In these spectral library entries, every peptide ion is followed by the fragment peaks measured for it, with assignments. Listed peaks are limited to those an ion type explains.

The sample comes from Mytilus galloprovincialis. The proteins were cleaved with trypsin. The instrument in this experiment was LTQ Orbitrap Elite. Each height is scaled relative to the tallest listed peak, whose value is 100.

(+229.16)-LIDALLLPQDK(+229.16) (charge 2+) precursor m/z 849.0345
1) 229.118=2 int ID
2) 230.170=66 cleaved tag
3) 300.156=12 int IDA
4) 315.260=20 a1
5) 341.146=3 int PQD
6) 343.255=25 b1
7) 376.276=33 y1
8) 413.240=7 int IDAL
9) 428.343=3 a2
10) 456.339=11 b2
11) 491.304=8 y2
12) 571.366=56 b3
13) 614.408=5 a4
14) 619.361=5 y3
15) 642.402=50 b4
16) 716.414=100 y4
17) 727.492=15 a5
18) 755.487=73 b5
19) 829.499=23 y5
20) 840.572=8 a6
21) 868.572=72 b6
22) 942.584=12 y6
23) 981.656=23 b7
24) 1126.706=8 y8
25) 1241.731=4 y9
Confidence: firm, 99%